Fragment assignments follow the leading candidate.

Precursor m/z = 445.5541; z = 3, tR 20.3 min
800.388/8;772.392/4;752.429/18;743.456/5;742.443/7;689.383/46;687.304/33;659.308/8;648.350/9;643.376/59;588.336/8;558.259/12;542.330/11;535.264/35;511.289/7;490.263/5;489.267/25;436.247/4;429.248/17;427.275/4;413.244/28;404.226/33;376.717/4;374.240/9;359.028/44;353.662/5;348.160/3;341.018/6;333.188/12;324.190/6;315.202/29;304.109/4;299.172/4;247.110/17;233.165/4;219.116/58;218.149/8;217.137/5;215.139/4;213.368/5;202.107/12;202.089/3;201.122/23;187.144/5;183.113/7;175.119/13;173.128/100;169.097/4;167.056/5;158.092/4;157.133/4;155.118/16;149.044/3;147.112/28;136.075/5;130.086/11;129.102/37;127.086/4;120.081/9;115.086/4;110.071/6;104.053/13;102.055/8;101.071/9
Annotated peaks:
- 175.12: y1 +R
- 333.19: y3 +AS
- 404.23: y4 +A
- 535.26: y5 +M
- 648.35: y6 +I
- 158.09: b3++ +GRT
- 558.26: b5 +NE
- 687.30: b6 +E
- 800.39: b7 +I
- 659.31: a6
- 772.39: a7
- 102.06: Imm-E
- 104.05: Imm-M
Top hit: GRTNEEIMAASR [99%]
PTMs: none
Elemental formula: C52H91N19O20S
Theoretical neutral mass: 1333.6408 Da
Backbone bonds with an ion: 7 of 11

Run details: Sample from Maribacter sp. MAR_2009_72. The peptides result from digestion with trypsin. Spectra were acquired by HCD fragmentation; the instrument was Q Exactive HF.